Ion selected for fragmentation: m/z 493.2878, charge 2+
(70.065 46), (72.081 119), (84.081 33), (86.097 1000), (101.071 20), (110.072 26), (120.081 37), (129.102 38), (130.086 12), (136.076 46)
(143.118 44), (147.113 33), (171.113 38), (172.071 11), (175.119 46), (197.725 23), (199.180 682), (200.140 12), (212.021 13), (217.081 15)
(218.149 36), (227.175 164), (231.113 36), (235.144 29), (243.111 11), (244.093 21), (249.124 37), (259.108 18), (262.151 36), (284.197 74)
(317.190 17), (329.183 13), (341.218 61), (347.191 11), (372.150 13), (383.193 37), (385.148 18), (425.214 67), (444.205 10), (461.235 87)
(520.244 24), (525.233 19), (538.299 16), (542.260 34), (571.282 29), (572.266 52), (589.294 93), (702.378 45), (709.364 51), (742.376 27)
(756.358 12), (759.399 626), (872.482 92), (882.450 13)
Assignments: {"84.081": "imm(K-NH3)", "86.097": "imm(L/I)", "101.071": "imm(Q)", "129.102": "y1-H2O", "130.086": "y1-NH3", "143.118": "internal-LG-CO", "147.113": "y1", "171.113": "internal-LG", "199.180": "a2", "200.140": "y2-H2O", "218.149": "y2", "227.175": "b2", "244.093": "internal-NE", "284.197": "b3", "329.183": "y3-H2O", "347.191": "y3", "372.150": "internal-QNE", "444.205": "y4-NH3", "461.235": "y4", "571.282": "y5-H2O", "572.266": "y5-NH3", "589.294": "y5", "702.378": "y6", "742.376": "y7-NH3", "759.399": "y7", "872.482": "y8"}
Leading candidate: LLGLQNEAK - 99%
Molecular formula: C43H76N12O14; Precursor error: +0.7 ppm; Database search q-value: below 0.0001; Neutral mass: 984.561 Da

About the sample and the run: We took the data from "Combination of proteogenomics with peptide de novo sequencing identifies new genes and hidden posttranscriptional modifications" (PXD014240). Sample origin: Sordaria macrospora. Experimental condition: strain: R19027 (wild type); genotype: wild type; genome: PRJNA391581; material: mycelium; time: 7 days; medium: BMM liquid medium; method: trypsin digestion, pH 8. The peptides result from digestion with trypsin.